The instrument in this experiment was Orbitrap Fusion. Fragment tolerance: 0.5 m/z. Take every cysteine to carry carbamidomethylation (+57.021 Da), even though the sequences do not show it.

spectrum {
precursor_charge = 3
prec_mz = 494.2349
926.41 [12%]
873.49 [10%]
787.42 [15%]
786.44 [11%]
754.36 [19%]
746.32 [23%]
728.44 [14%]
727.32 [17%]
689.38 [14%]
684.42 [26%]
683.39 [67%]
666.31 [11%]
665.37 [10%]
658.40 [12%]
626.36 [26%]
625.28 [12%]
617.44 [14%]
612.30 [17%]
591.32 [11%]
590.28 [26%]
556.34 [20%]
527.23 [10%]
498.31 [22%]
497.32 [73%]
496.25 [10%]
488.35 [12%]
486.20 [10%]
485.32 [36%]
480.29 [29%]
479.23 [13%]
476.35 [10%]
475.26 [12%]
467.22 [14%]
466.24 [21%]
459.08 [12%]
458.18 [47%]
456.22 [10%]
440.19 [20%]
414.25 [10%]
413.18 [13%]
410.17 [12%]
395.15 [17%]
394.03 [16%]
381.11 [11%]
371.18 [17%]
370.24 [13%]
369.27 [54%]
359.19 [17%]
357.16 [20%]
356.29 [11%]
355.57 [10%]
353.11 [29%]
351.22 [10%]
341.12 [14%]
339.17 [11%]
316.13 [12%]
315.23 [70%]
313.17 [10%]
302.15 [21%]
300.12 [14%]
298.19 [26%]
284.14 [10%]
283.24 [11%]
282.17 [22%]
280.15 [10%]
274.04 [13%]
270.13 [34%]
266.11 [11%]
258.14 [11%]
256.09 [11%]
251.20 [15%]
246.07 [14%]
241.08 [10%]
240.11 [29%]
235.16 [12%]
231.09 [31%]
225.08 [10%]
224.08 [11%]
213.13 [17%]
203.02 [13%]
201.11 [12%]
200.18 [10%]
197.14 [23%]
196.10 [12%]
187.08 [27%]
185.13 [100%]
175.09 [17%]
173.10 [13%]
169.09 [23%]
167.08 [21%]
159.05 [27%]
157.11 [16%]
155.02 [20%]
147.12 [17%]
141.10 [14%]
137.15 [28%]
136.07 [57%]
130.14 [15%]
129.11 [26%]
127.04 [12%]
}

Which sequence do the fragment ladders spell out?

Taking the precursor at m/z 494.2349 with its charge of 3+, we get a neutral mass of 1479.683 Da.

y ions in order from the C-terminus, measured from water plus a proton (19.018):
y? 298.19: +279.17 = a gap of unknown composition
y? 369.27: +71.08 = A
y? 497.32: +128.05 = K/Q
y? 626.36: +129.04 = E
y? 683.39: +57.03 = G
y? 754.36: +70.97 = A
y? 926.41: +172.05 = a mass that would fit A + T, or D + G
What is left from the last y ion to MH+: 554.28 = a gap of unknown composition

The b series goes from the N-terminus, and its starting value is a proton (1.007):
b2 213.13: +212.12 = a mass that would fit D + P, or L/I + V
b3 300.12: +86.99 = S
b4 371.18: +71.06 = A
b5 458.18: +87.00 = S
b7 612.30: +154.12 = a mass that would fit G + P
b8 727.32: +115.02 = D

Across the two ladders, b 458.18 to the complement of y 926.41: 97.11 = P
Across the two ladders, b 612.30 to the complement of y 926.41: 57.01 = G

These steps get as far as <gap 212.12>SASPGDAGE(K/Q)A<gap 279.17>, leaving the gaps open.

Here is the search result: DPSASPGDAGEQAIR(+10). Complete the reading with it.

212.12: DP, 212.080 by calculation
279.17: IR(+10), 279.193 by calculation
The peptide's calculated mass is 1479.683 Da.

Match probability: 99%
What each peak is: y1-H2O (167.08) | y1 or a2 (185.13) | b2 (213.13) | y2 (298.19) | b3 (300.12) | y3-H2O (351.22) | b4-H2O (353.11) | y3 (369.27) | y3 M+1 (370.24) | b4 (371.18) | b5-H2O (440.19) | b5 (458.18) | b5 M+1 (459.08) | y4-NH3 (480.29) | y4 (497.32) | y4 M+1 (498.31) | b7 (612.30) | y5 (626.36) | y6-H2O (665.37) | y6-NH3 (666.31) | y6 (683.39) | y6 M+1 (684.42) | b8 (727.32) | y7 (754.36) | y9 (926.41)